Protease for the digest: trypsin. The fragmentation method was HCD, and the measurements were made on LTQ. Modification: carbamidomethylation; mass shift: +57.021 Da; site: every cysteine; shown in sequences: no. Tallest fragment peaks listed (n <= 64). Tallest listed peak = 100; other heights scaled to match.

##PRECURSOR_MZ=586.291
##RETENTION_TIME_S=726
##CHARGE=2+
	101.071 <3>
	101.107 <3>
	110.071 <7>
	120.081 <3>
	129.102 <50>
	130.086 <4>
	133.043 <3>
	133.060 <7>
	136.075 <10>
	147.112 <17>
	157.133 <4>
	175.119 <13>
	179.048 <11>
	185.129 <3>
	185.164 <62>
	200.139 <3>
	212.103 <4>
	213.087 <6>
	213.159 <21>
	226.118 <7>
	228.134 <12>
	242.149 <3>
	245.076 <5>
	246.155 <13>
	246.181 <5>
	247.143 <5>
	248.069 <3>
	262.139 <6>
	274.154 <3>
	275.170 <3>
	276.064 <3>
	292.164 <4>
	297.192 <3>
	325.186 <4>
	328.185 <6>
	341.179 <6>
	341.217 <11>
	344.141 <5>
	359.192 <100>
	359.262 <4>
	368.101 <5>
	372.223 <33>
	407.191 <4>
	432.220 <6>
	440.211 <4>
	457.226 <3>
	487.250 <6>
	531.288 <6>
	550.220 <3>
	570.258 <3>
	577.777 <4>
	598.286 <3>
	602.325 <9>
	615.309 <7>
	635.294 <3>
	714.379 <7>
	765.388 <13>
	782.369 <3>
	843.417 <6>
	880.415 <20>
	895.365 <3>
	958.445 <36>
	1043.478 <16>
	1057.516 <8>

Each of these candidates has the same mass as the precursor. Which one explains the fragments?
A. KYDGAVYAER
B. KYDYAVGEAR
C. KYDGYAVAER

Which one? B, KYDYAVGEAR. b and y ions matched in the spectrum: 6 for A, 11 for B and 6 for C.

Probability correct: 99%
Fragment ions: 101.11 = a1+, 136.08 = immonium Y, 175.12 = y1+, 246.16 = y2+, 274.15 = b2-H2O+, 292.16 = b2+, 407.19 = b3+, 432.22 = y4+, 531.29 = y5+, 570.26 = b4+, 577.78 = parent-NH3++, 602.33 = y6+, 765.39 = y7+, 880.42 = y8+, 1043.48 = y9+